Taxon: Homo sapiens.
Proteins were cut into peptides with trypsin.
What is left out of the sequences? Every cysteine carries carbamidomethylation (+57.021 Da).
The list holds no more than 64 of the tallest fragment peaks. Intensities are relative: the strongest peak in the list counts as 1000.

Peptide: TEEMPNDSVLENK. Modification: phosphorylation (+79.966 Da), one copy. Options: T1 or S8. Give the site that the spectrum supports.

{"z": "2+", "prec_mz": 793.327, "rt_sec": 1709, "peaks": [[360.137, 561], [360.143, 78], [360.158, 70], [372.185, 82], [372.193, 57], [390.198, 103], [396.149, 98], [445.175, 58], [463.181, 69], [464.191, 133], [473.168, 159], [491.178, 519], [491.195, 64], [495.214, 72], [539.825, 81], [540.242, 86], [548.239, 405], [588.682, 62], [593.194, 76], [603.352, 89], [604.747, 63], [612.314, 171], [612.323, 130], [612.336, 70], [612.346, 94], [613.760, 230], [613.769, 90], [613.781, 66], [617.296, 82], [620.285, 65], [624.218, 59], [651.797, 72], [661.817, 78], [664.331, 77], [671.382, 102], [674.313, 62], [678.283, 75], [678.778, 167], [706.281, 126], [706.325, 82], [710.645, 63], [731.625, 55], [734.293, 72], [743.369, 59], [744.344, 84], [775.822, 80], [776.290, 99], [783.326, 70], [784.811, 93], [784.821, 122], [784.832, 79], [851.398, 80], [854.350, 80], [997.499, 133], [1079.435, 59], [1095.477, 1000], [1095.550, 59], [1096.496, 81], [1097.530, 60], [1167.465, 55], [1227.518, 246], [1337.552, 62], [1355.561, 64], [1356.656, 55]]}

Localized to S8: TEEMPNDS(+79.97)VLENK. Putting the modification on S8 matches b4 at 491.178, y9++ at 548.239 and y9 at 1095.477; putting it on T1 does not.

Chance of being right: 99%
Fragment annotation: y3 390.198, y9 1095.477, y9++ 548.239, y10++ 613.760, y11 1355.561, y11++ 678.283, b3 360.143, b4 491.178, y3-H2O 372.185, y6-H3PO4 671.382, y8-NH3++ 491.195, y9-H3PO4 997.499, y10-H2O++ 604.747, y11-H2O 1337.552, y12-NH3++ 734.293, b4-H2O 473.168, b11-H3PO4 1227.518, parent-H3PO4++ 744.344, parent-NH3++ 784.811, internal-PNDS(+79.97)V 593.194, internal-PNDS(+79.97)VL 706.281